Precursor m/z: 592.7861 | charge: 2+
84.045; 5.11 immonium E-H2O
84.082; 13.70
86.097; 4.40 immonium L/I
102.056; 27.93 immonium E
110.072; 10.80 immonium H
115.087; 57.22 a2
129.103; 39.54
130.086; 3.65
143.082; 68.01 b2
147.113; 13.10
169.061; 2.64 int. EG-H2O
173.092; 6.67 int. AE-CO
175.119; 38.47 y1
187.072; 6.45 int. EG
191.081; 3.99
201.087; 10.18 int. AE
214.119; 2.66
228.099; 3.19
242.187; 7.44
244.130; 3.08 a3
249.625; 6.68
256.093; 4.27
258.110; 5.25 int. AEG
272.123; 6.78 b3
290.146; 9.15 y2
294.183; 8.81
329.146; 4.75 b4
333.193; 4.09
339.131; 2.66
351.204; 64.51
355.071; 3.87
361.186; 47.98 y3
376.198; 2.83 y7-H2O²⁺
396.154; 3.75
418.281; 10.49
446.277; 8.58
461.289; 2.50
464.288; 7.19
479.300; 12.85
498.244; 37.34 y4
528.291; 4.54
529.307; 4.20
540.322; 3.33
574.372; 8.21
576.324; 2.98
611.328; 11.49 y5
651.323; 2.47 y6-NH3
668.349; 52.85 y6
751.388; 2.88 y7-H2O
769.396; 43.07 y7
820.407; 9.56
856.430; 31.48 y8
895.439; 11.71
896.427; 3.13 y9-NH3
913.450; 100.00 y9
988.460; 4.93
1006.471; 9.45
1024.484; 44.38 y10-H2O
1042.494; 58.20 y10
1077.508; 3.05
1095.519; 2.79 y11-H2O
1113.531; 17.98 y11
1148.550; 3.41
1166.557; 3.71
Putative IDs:
#1 AAEGSTGLHADR - high
Molecular formula: C47H77N17O19
Theoretical neutral mass: 1183.5582 Da
Precursor mass error: -0.4 ppm
Matched intensity: 71%
Bonds covered: 11 of 11
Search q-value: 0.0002
Precursor neutral mass: 1183.558 Da
Stretches of unproven order: none

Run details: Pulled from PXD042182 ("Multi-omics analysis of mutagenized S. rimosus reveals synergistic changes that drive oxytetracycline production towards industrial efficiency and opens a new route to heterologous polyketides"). The sample was sourced from Streptomyces rimosus subsp. rimosus. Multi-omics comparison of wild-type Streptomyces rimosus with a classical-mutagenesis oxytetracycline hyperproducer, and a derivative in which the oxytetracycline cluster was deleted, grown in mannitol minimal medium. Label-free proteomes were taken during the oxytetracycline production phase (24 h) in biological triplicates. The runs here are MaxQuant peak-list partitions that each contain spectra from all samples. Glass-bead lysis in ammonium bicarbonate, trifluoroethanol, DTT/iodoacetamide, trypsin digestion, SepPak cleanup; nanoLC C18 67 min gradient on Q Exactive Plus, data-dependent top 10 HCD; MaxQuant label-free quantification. The sample: material: cells. Protease for the digest: trypsin. Fragment peaks have been charge-reduced to 1+ wherever their charge could be determined.